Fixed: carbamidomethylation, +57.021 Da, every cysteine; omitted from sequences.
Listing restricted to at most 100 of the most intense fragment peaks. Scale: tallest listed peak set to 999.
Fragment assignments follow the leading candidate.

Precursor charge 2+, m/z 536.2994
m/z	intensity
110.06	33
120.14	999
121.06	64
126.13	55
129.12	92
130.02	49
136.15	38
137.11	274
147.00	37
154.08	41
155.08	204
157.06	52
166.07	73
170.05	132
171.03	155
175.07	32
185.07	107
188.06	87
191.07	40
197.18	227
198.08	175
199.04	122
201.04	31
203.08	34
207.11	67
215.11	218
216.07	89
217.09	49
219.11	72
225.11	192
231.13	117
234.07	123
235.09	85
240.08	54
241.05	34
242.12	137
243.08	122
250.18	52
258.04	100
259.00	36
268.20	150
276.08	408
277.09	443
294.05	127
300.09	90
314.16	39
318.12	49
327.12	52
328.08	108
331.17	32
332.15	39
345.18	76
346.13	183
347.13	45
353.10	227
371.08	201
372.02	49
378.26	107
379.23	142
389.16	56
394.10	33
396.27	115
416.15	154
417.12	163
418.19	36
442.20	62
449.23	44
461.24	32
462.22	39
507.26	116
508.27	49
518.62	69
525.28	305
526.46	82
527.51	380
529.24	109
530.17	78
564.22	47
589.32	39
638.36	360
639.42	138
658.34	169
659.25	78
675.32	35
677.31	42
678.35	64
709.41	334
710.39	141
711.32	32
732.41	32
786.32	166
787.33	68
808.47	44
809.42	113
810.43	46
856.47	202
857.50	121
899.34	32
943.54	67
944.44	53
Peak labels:
155.08	y1
268.20	y2
396.27	y3
525.28	y4
638.36	y5
709.41	y6
856.47	y7
943.54	y8
216.07	b2
137.11	y1-H2O
250.18	y2-H2O
378.26	y3-H2O
379.23	y3-NH3
507.26	y4-H2O
345.18	b3-H2O
346.13	b3-NH3
416.15	b4-H2O
417.12	b4-NH3
529.24	b5-H2O
658.34	b6-H2O
786.32	b7-H2O
899.34	b8-H2O
188.06	a2
527.51	p-H2O^2
120.14	immonium F
418.19	b4-NH3 13C
526.46	y4 13C
639.42	y5 13C
710.39	y6 13C
857.50	y7 13C
Candidates, best first:
- QSFALEQLK[+8.0142] (confidence 0.99)
PTMs: a heavy SILAC label on K9 | Chemical formula: C42[13C]6H78N10[15N]2O15 | Calculated monoisotopic mass: 1070.5852 Da | Share of listed intensity explained: 48% | Backbone bonds with an ion: 8 of 8 | From protein: Rho guanine nucleotide exchange factor 1 (ARHGEF1, Q92888) | Taxon: Homo sapiens | Order taken from the database: none

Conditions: Sample: Homo sapiens. Measurements were performed with Orbitrap Fusion as the instrument. Expect fragment mass errors of up to 0.5 m/z.